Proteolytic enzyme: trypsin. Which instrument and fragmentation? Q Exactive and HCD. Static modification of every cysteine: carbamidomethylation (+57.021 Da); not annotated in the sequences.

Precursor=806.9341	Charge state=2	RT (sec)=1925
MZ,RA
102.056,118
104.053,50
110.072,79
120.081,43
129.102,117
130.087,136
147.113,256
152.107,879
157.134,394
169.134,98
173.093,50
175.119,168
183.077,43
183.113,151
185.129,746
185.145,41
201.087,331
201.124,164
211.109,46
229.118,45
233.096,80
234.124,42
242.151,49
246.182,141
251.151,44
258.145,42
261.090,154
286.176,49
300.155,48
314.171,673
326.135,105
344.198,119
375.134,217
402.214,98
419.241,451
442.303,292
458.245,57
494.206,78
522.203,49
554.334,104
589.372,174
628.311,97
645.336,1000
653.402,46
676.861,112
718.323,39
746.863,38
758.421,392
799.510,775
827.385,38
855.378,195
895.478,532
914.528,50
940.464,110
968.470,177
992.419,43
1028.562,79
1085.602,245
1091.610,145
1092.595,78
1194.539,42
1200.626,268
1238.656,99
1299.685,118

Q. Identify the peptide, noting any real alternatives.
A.
1) IAEVDGNDPLFK(cr)VK: very strong, 99%

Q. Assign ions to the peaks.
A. 102.056 -> immonium E; 120.081 -> immonium F; 129.102 -> y1-H2O; 130.087 -> y1-NH3; 147.113 -> y1; 157.134 -> a2; 185.129 -> b2; 246.182 -> y2; 286.176 -> a3; 300.155 -> internal AEV; 314.171 -> b3; 442.303 -> y3; 554.334 -> internal PLFK(cr); 589.372 -> y4; 653.402 -> internal PLFK(cr)V; 799.510 -> y6; 914.528 -> y7; 1085.602 -> y9; 1200.626 -> y10; 1299.685 -> y11